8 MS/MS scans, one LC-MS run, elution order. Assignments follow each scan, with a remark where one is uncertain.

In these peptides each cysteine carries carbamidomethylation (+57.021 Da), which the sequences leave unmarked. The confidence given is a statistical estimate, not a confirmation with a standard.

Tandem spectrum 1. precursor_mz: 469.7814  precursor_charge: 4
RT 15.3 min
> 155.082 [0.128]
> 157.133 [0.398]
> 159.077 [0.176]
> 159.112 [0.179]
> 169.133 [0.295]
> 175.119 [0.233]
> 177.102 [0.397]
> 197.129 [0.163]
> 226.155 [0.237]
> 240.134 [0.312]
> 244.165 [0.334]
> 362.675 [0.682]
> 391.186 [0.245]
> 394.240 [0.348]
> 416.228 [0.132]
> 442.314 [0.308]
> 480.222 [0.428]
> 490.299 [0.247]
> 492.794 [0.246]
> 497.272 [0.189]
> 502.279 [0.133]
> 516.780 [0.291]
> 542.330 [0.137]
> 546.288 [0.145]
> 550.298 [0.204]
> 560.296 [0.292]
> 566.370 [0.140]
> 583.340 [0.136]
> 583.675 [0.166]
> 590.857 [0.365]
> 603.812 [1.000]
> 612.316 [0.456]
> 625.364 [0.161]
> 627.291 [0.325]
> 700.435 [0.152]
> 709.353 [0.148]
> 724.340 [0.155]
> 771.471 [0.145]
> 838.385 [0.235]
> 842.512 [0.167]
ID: no reliable match

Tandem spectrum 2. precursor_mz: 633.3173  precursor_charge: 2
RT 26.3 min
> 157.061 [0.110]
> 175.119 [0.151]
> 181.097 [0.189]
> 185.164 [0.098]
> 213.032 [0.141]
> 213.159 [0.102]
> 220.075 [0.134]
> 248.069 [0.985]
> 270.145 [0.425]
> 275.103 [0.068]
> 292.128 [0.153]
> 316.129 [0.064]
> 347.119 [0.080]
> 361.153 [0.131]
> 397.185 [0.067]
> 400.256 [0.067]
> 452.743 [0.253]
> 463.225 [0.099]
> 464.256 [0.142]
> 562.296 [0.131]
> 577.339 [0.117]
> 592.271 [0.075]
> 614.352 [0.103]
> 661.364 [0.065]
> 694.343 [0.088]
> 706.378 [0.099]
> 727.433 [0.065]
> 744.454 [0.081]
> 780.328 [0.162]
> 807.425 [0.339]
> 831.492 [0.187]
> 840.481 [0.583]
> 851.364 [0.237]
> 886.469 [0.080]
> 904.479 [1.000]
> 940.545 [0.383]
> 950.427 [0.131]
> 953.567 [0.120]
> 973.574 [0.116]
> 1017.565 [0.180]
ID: SCLPTEIGM[Oxidation]LK picked at isotope +1, probability 0.99
Elemental formula: C53H93N13O18S2
Matched intensity: 54%
Order not shown by the fragments: S1-C2, G8-K11
Fragment annotation: a2 (220.075); b2 (248.069); b3 (361.153); y4-64 (400.256); y8^2 (452.743); y4 (464.256); y5 (577.339); y6 (706.378); y7 (807.425); y8-64 (840.481); y8-18 (886.469); y8 (904.479); y9-64 (953.567); y9 (1017.565)

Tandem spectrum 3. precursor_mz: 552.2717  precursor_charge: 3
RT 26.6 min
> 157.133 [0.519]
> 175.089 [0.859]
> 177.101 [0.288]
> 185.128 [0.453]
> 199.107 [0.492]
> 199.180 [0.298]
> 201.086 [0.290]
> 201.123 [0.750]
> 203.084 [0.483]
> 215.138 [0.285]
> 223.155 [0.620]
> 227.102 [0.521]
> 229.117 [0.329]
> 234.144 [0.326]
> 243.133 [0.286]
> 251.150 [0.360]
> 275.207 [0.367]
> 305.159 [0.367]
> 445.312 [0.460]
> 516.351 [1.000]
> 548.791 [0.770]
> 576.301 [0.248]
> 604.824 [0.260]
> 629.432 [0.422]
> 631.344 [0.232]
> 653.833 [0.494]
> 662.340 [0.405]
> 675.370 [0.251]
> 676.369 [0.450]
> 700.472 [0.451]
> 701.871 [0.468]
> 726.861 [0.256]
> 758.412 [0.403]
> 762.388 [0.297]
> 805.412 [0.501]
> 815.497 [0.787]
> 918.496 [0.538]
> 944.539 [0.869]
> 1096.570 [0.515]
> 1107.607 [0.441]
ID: none found

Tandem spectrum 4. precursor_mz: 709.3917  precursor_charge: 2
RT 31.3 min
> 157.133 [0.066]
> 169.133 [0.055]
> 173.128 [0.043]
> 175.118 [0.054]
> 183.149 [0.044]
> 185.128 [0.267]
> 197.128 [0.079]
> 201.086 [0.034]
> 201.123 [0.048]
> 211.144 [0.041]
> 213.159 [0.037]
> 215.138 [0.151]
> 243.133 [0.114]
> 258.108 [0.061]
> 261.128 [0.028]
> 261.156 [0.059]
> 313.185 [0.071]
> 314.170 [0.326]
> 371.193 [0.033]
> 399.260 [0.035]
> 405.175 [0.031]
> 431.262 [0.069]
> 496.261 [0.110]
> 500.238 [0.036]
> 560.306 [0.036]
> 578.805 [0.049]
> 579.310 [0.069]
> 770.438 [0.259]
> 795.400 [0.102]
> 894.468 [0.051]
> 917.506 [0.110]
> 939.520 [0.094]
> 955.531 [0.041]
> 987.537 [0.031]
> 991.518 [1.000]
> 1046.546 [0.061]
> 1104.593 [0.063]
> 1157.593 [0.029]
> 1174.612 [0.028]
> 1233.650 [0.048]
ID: IAQ[Deamidated]IPVSEAYLGR, probability 0.95
Elemental formula: C64H104N16O20
Precursor error: +5.3 ppm
Matched intensity: 66%
Order not shown by the fragments: I1-A2, S7-G12
Fragment annotation: a2 (157.133); internal PV-28 (169.133); y1 (175.118); internal IP-28 (183.149); b2 (185.128); internal PV (197.128); internal AQ[Deamidated] (201.086); internal IP (211.144); internal Q[Deamidated]I-28 (215.138); internal Q[Deamidated]I (243.133); b3 (314.170); y9^2 (496.261); y7 (795.400); y8 (894.468); y9 (991.518); y10 (1104.593); y11 (1233.650)

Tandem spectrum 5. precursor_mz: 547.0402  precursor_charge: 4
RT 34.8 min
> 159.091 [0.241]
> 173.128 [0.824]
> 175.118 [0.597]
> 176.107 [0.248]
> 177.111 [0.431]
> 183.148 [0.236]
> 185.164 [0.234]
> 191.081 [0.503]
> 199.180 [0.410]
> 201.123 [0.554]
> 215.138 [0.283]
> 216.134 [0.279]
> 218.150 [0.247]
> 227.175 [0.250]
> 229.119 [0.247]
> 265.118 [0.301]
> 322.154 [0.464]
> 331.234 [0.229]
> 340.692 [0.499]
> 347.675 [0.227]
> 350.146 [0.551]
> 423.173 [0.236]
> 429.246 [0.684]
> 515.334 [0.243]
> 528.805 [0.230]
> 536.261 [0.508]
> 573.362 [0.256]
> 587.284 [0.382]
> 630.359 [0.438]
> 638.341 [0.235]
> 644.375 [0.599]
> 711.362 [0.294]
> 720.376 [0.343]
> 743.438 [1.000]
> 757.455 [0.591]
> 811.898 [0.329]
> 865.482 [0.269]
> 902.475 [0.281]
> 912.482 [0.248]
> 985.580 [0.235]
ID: FTKSPFQEYADILSKPANK picked at isotope +1, probability 0.90
Elemental formula: C101H154N24O30
Matched intensity: 15%
Order not shown by the fragments: F1-Y9, D11-I12, S14-K15, P16-K19
Fragment annotation: y4 (429.246); y10^2 (528.805); y6 (644.375); y7 (757.455); y9 (985.580)

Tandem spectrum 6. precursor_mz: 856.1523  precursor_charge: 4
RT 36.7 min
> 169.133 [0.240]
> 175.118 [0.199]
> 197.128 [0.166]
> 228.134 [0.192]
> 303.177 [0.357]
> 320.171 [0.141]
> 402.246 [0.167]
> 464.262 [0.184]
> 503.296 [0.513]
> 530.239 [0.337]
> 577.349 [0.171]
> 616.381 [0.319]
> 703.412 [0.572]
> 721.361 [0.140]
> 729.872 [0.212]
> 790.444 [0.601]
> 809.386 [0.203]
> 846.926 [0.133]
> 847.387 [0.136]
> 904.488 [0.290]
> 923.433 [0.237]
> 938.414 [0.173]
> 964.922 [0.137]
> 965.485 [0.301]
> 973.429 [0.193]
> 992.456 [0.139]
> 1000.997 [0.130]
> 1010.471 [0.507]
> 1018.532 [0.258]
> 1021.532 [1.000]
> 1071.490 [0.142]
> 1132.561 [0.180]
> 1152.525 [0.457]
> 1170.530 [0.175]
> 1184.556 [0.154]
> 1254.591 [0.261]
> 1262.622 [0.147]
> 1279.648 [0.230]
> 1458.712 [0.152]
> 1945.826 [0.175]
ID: YRPSSAFNSPFCTTNSGAPVFNNNSSLTVGAR picked at isotope +1, probability 0.80; YRPSSAFNSPFCTTN[Deamidated]SGAPVFNNNSSLTVGAR, probability 0.15
The extra dalton could be deamidation or an isotope peak.
Fragment annotation under the best match: internal PV-28 (169.133); y1 (175.118); internal PV (197.128); internal VGA (228.134); y3 (303.177); b2 (320.171); y4 (402.246); y5 (503.296); y6 (616.381); y7 (703.412); y14-17^2 (729.872); y8 (790.444); b7 (809.386); y9 (904.488); b8 (923.433); b18-17^2 (964.922); b18^2 (973.429); b9-18 (992.456); b9 (1010.471); y10 (1018.532); b20^2 (1071.490); y11 (1132.561); b11 (1254.591); y12-17 (1262.622); y12 (1279.648); y14-17 (1458.712); b18 (1945.826)

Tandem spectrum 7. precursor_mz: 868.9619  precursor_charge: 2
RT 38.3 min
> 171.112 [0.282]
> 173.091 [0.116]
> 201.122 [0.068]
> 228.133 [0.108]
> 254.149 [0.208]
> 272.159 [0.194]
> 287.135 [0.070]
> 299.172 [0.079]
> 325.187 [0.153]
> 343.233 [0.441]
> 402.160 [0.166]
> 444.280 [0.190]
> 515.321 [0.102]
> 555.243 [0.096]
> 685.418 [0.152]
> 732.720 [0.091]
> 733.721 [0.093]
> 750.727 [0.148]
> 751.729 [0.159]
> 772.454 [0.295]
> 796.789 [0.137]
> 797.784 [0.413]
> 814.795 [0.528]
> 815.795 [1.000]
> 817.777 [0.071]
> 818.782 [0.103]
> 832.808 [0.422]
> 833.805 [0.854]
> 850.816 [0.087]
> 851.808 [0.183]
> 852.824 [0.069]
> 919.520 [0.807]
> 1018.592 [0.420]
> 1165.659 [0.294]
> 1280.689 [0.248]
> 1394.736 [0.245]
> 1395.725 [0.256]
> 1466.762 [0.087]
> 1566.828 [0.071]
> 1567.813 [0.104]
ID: AVTANDFVFSGLATPVK, probability 0.99
Elemental formula: C80H125N19O24
Precursor error: -3.0 ppm
Matched intensity: 48%
Order not shown by the fragments: A1-V2, G11-L12, P15-K17
Fragment annotation: b2 (171.112); internal TA (173.091); internal VT (201.122); b3-18 (254.149); b3 (272.159); internal TAN (287.135); b4-18 (325.187); y3 (343.233); internal TAND (402.160); y4 (444.280); y5 (515.321); b6-17 (555.243); y7 (685.418); y8 (772.454); y9 (919.520); y10 (1018.592); y11 (1165.659); y12 (1280.689); y13 (1394.736); y15 (1566.828)

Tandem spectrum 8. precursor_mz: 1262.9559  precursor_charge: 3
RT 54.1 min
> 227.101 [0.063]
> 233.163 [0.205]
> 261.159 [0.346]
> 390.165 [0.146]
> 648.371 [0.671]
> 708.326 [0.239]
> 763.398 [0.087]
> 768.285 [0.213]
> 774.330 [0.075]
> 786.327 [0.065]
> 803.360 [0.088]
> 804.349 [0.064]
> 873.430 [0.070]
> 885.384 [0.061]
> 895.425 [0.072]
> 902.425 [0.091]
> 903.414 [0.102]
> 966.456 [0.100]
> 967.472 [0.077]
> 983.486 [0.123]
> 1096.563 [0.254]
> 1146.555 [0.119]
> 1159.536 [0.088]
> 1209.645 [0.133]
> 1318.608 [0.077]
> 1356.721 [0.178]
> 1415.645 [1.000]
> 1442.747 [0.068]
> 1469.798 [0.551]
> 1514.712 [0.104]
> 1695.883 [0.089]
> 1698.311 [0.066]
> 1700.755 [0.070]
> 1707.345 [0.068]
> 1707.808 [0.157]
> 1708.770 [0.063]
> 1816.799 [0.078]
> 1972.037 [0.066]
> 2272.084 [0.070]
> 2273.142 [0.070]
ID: IFLPDGLLDRSEIPEYLN[Deamidated]GEVPGDYGYDPFGLSK, probability 0.80
Fragment annotation: internal PE (227.101); a2 (233.163); b2 (261.159); internal PEY (390.165); y6 (648.371); y13^2 (708.326); y7 (763.398); y9-17 (966.456); y9 (983.486); y10 (1146.555); y21^2 (1159.536); b11-18 (1209.645); y12 (1318.608); b12 (1356.721); y13 (1415.645); b13 (1469.798); y14 (1514.712); b15 (1695.883); y31-18^2 (1698.311); y16 (1700.755); b17 (1972.037); b20 (2273.142)

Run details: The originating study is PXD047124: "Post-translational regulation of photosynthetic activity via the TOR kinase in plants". Sample from Nicotiana benthamiana. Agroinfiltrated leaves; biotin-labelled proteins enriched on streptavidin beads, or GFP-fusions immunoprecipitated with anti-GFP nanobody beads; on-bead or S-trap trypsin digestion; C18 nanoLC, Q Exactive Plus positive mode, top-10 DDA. The sample: material: leaf. Digestion enzyme: trypsin. MS2 fragmentation method: HCD.